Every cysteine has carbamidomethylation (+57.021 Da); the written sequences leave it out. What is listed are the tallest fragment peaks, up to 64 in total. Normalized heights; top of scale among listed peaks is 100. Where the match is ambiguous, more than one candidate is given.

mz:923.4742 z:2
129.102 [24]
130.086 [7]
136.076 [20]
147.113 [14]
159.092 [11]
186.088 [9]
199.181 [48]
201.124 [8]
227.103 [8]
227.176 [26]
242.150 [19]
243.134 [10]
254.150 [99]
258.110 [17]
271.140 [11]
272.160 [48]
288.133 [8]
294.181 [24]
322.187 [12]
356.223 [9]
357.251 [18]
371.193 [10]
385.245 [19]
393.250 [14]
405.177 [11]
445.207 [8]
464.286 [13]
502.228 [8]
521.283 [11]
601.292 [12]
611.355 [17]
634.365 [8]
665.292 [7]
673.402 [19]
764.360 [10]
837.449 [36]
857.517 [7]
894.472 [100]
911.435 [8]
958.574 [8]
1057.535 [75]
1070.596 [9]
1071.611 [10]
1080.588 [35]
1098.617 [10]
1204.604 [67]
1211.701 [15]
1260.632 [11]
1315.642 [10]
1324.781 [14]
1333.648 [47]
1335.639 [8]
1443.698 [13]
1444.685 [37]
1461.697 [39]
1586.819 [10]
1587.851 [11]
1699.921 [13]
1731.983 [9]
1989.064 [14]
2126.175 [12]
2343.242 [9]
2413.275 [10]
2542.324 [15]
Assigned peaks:
147.113,y1 +K
294.181,y2 +F
393.250,y3 +V
464.286,y4 +A
611.355,y5 +F
837.449,y7 +PE
894.472,y8 +G
1057.535,y9 +Y
1204.604,y10 +F
1333.648,y11 +E
1461.697,y12 +Q
272.160,b3 +ASL
385.245,b4 +I
129.102,y1-H2O
130.086,y1-NH3
1315.642,y11-H2O
1443.698,y12-H2O
1444.685,y12-NH3
254.150,b3-H2O
357.251,a4
199.181,int. LI-CO
201.124,int. SL
227.103,int. PE
227.176,int. LI
242.150,int. IQ
258.110,int. QE
371.193,int. IQE
405.177,int. QEF
445.207,int. PEFA
136.076,immonium Y
Interpretation: ASLIQEFYGPEFAVFK, probability 99%
PTMs: none; Formula: C90H128N18O24; Calculated monoisotopic mass: 1844.9349 Da; Precursor mass error: -0.6 ppm; Bonds covered: 12 of 15; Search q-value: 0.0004; Neutral mass: 1844.934 Da; Residues whose order the peaks leave open: A1-L3, P10-E11

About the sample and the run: The sample was sourced from Nematostella vectensis. Cleavage enzyme: trypsin. Spectra were acquired on Q Exactive. Note that fragments of known charge are reported as if singly charged.